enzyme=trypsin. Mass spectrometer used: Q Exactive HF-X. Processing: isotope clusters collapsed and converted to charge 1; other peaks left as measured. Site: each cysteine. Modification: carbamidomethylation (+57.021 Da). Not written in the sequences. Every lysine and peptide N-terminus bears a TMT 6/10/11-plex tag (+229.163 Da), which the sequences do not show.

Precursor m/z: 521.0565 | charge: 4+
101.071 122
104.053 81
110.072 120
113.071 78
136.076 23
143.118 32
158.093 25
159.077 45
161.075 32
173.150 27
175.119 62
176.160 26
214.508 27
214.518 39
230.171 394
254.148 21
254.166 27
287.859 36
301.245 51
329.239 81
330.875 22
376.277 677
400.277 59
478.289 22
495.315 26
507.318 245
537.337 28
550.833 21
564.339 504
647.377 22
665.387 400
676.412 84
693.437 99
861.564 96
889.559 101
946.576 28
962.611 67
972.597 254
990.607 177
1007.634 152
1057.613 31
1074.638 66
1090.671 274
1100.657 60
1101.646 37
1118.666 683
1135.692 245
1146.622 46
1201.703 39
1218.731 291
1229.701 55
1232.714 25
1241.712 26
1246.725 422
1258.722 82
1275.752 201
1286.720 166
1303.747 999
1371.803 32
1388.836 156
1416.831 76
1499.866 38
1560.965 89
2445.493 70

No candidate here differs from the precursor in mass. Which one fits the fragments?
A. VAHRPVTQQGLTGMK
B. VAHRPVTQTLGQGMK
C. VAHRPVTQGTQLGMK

A. Number of matched b and y ions: 15 for A, 12 for B and 12 for C.

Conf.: 99%
Interpreted peaks:
immonium Q: 101.07
immonium M: 104.05
immonium H: 110.07
internal TG: 159.08
cleaved tag: 230.17
a1: 301.25
b1: 329.24
b7+++: 330.88
y1: 376.28
b2: 400.28
y2: 507.32
b3: 537.34
b8-H2O++: 550.83
y3: 564.34
y4-H2O: 647.38
y4: 665.39
b4-NH3: 676.41
b4: 693.44
a6: 861.56
b6: 889.56
a7: 962.61
b7-H2O: 972.60
b7: 990.61
a8: 1090.67
b8-H2O: 1100.66
b8-NH3: 1101.65
b8: 1118.67
a9: 1218.73
b9-NH3: 1229.70
b9: 1246.73
a10: 1275.75
b10-NH3: 1286.72
b10: 1303.75
a11: 1388.84
b11: 1416.83
b12-H2O: 1499.87